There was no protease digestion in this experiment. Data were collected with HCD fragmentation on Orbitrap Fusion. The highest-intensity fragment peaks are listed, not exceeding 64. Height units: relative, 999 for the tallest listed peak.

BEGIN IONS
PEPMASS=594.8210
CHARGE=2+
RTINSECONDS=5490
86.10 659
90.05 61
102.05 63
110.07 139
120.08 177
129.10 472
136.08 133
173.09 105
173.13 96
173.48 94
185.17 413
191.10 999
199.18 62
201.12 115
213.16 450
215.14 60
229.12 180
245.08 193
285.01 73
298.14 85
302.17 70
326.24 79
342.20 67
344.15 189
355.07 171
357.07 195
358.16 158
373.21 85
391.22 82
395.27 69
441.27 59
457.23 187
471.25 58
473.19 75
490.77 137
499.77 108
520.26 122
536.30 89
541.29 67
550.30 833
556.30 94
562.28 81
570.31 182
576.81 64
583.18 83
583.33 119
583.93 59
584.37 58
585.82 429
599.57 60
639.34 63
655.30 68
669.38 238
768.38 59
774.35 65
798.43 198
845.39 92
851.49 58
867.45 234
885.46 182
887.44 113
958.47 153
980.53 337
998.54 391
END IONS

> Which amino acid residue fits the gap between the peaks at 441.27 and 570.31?
Observed 129.04, residue mass 129.04, matched to glutamate (E).

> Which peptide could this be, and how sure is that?
#1 VLIDEVESLTA - very strong, 99%

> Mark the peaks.
y2+ 191.10 | immonium L/I 86.10 | b2+ 213.16 | prec-H2O++ 585.82 | a2+ 185.17 | b9+ 998.54 | b9-H2O+ 980.53 | b6+ 669.38 | b8-H2O+ 867.45 | b7+ 798.43 | internal DE 245.08 | internal DEV 344.15 | internal IDEV 457.23 | b8+ 885.46 | b5+ 570.31 | internal ID 229.12 | internal IDE 358.16 | y9-H2O+ 958.47 | y5+ 520.26 | internal SL 201.12 | y2-H2O+ 173.09 | internal SL-CO 173.13 | y8-H2O+ 845.39 | y4-H2O+ 373.21 | y4+ 391.22 | b3+ 326.24 | internal DEVE 473.19 | internal SLT 302.17 | internal LID 342.20 | immonium E 102.05 | y1+ 90.05 | internal LT 215.14 | b4+ 441.27 | internal LIDE 471.25

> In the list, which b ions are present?
b2, b3, b4, b5, b6, b7, b8 and b9.

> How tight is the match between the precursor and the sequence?
The theoretical m/z is 594.8215, which gives an error of -0.9 ppm.